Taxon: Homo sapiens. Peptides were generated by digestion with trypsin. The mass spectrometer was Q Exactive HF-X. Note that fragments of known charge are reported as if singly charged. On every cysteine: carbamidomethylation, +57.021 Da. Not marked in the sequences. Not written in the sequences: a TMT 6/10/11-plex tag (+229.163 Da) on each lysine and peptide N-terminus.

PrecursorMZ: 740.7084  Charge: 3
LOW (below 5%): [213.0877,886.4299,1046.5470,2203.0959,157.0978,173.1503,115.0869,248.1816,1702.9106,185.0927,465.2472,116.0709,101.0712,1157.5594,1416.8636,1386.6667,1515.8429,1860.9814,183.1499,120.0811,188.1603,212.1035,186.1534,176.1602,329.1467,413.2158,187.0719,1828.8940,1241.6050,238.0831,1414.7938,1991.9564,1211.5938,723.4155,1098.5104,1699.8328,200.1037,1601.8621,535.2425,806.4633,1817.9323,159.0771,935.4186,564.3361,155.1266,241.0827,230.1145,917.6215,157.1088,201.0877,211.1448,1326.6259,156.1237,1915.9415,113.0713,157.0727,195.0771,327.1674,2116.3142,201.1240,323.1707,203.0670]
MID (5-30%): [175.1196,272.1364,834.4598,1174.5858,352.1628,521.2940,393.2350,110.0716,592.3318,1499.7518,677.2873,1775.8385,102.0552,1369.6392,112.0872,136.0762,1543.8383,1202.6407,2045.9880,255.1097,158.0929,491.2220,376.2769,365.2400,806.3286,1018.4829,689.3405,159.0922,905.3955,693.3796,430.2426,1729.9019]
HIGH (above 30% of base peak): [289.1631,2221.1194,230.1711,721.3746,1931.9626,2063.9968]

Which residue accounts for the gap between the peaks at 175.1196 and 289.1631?
That is a gap of 114.0435, so it matches asparagine (N) (residue mass 114.0429).

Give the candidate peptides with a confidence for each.
YQAEIPDRLVEGESDNR - firm

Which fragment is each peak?
m/z 175.1196: y1
m/z 289.1631: y2
m/z 491.2220: y4
m/z 677.2873: y6
m/z 806.3286: y7
m/z 905.3955: y8
m/z 1018.4829: y9
m/z 1174.5858: y10
m/z 1386.6667: y12
m/z 1499.7518: y13
m/z 1699.8328: y15
m/z 393.2350: b1
m/z 521.2940: b2
m/z 592.3318: b3
m/z 721.3746: b4
m/z 834.4598: b5
m/z 1046.5470: b7
m/z 1202.6407: b8
m/z 1414.7938: b10
m/z 1543.8383: b11
m/z 1729.9019: b13
m/z 1931.9626: b15
m/z 2045.9880: b16
m/z 157.1088: y1-H2O
m/z 158.0929: y1-NH3
m/z 272.1364: y2-NH3
m/z 1157.5594: y10-NH3
m/z 1369.6392: y12-NH3
m/z 365.2400: a1
m/z 564.3361: a3
m/z 693.3796: a4
m/z 806.4633: a5
m/z 1515.8429: a11
m/z 159.0771: internal-EG-CO
m/z 183.1499: internal-IP-CO
m/z 185.0927: internal-PD-CO
m/z 187.0719: internal-EG
m/z 200.1037: internal-QA
m/z 201.0877: internal-AE
m/z 203.0670: internal-SD
m/z 211.1448: internal-IP
m/z 213.0877: internal-PD
m/z 329.1467: internal-QAE
m/z 101.0712: imm. Q
m/z 102.0552: imm. E
m/z 112.0872: imm. R-NH3
m/z 136.0762: imm. Y
m/z 230.1711: intact tag

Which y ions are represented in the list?
y1, y2, y4, y6, y7, y8, y9, y10, y12, y13 and y15.

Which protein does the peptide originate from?
Metastasis-associated protein MTA2 (MTA2, O94776), residues 153 to 169.